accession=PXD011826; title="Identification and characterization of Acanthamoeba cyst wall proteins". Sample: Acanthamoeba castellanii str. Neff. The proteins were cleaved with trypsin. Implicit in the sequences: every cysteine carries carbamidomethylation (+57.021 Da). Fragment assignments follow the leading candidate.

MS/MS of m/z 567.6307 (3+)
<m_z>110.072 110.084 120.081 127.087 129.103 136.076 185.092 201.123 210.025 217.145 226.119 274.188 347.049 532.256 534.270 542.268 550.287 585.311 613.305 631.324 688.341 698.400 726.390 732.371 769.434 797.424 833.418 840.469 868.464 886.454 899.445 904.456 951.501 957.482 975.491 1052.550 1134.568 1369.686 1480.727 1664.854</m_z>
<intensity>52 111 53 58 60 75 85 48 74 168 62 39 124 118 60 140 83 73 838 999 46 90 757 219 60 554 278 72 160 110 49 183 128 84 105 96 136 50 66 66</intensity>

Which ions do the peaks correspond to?
y2: 274.188
y4: 534.270
b5: 542.268
a6: 585.311
b6: 613.305
y5: 631.324
a7: 698.400
b7: 726.390
y6: 732.371
a8: 769.434
b8: 797.424
y7: 833.418
a9: 840.469
b9: 868.464
y8: 904.456
b10-H2O: 951.501
y9-H2O: 957.482
y9: 975.491
b11-H2O: 1052.550

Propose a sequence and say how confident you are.
  RNEAAALAATTPMERV	almost certain, 99%

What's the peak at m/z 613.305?
m/z 613.305 corresponds to b6, i.e. the first 6 residues (RNEAAA), charge 1+.

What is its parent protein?
Inner membrane component domain-containing protein (ACA1_289930, L8HJ72), residues 195 to 210.

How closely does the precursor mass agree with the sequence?
Theory gives m/z 567.6298; the error is then +1.6 ppm.

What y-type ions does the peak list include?
y2, y4, y5, y6, y7, y8 and y9.